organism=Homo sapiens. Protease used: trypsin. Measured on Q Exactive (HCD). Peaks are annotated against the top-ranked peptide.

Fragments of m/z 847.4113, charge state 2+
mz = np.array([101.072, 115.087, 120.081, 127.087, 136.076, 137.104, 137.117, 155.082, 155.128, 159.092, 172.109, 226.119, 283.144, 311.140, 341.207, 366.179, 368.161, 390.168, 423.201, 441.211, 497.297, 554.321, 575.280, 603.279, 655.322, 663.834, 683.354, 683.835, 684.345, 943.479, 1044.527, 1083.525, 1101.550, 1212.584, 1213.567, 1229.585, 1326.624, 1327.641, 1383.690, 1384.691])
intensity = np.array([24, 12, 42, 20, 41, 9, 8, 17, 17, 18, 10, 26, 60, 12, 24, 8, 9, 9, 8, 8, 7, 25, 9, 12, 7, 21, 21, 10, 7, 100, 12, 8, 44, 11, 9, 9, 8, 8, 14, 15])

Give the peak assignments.
Imm-Q (101.072), Imm-F (120.081), internal GP-CO (127.087), Imm-Y (136.076), y1-H2O (137.117), internal GP (155.082), y1 (155.128), Imm-W (159.092), internal PQ (226.119), a2 (283.144), b2 (311.140), y2 (341.207), b3 (368.161), internal PYE (390.168), y4 (497.297), y5 (554.321), internal PYEGGV (603.279), y12-NH3++ (655.322), y12++ (663.834), y13-NH3++ (683.835), y8 (943.479), y9 (1044.527), y10 (1101.550), y11-NH3 (1212.584), y13 (1383.690), y13 isotope (1384.691)

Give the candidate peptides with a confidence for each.
1) FYGPQGTPYEGGVWK(+8.01): 99%

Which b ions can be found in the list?
b2 and b3.

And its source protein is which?
Ubiquitin-conjugating enzyme E2 H (UBE2H, P62256), residues 38 to 52.

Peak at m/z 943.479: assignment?
That peak, m/z 943.479, is y8: the last 8 residues (PYEGGVWK), charge 1+.

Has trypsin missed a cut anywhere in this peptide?
None.